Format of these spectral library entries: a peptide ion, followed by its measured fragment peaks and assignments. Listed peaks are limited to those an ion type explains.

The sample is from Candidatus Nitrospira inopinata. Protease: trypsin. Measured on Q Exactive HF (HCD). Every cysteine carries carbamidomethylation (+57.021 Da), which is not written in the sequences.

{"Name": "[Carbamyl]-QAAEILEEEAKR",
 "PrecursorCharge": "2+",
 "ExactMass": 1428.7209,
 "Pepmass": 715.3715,
 "data": [[172.0720, 999, "b1"], [874.4634, 912, "y7"], [243.1093, 772, "b2"], [987.5482, 582, "y8"], [761.3799, 570, "y6"], [175.1193, 568, "y1"], [1187.6273, 448, "y10"], [1116.5919, 446, "y9"], [314.1467, 412, "b3"], [1258.6652, 412, "y11"], [443.1891, 372, "b4"], [297.1193, 308, "b3-17"], [426.1629, 247, "b4-17"], [144.0771, 243, "a1"], [632.3388, 241, "y5"], [226.0822, 208, "b2-17"], [101.0716, 201, "immonium Q"], [503.2946, 191, "y4"], [706.8543, 128, "p-17^2"], [629.8359, 121, "y11^2"], [143.0821, 113, "int(AA)"]]}
Certainty: 0.90